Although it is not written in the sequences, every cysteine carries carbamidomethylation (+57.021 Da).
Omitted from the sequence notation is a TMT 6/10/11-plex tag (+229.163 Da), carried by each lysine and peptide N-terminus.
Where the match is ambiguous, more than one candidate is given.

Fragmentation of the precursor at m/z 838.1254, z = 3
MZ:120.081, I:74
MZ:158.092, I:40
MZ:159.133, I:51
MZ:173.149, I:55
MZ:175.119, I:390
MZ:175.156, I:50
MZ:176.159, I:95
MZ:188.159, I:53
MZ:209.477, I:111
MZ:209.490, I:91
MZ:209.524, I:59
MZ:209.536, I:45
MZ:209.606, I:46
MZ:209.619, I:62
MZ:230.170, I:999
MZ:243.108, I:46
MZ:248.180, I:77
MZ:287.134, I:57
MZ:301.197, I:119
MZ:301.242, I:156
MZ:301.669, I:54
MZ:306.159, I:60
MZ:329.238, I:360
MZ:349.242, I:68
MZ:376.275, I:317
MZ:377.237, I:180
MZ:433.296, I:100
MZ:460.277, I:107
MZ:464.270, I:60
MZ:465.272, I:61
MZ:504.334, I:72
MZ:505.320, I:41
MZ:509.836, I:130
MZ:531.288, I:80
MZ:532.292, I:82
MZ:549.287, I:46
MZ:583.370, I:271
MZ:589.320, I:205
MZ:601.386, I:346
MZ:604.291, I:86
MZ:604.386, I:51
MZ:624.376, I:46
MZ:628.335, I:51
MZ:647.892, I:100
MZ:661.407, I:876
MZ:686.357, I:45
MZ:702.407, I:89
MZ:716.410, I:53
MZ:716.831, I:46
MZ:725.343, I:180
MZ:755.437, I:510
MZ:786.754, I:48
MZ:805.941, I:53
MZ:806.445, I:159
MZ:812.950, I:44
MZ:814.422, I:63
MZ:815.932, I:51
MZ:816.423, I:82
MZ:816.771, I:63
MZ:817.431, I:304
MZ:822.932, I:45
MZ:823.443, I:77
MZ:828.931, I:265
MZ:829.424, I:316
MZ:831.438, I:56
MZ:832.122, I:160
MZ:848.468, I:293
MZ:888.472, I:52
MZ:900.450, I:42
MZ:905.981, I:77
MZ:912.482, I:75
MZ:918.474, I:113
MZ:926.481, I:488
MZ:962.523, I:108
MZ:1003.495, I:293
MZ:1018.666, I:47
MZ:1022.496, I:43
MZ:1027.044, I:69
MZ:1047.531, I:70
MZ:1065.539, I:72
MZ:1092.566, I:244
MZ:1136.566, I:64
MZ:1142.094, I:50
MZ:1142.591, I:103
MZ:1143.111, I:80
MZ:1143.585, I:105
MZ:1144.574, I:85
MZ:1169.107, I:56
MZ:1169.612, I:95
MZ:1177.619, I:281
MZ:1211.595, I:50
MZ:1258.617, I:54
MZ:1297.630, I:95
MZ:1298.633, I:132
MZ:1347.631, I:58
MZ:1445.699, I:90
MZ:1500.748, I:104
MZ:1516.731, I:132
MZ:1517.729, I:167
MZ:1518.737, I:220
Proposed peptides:
1. VMELDADSQEFKPSTK, probability 0.99
Elemental formula: C102[13C]12H185N22[15N]3O35S | Calculated monoisotopic mass: 2511.3499 Da | Matched intensity: 48% | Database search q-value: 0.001 | Observed mass: 2511.354 Da | Cleavage: one end was not made by the enzyme | Stretches of unproven order: S8-Q9, P13-T15
Peak identities: 120.081 immonium F; 230.170 whole tag; 301.242 a1; 329.238 b1; 376.275 y1; 460.277 b2; 509.836 y5++; 583.370 y6++; 589.320 b3; 647.892 y7++; 661.407 y4; 702.407 b4; 755.437 y9++; 812.950 y10++; 817.431 b5; 832.122 p-H2O+++; 848.468 y11++; 888.472 b6; 905.981 y12++; 926.481 b12++; 962.523 y13++; 1003.495 b7; 1018.666 y5; 1027.044 y14++; 1092.566 y15++; 1347.631 b10

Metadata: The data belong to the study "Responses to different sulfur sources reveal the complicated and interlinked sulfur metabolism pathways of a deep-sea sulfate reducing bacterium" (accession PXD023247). The sample was prepared from Oceanidesulfovibrio marinus. Sample details: run type: fraction series; strain: CS1; material: cells. Cleavage enzyme: trypsin. Instrument: Q Exactive Plus; fragmentation: HCD.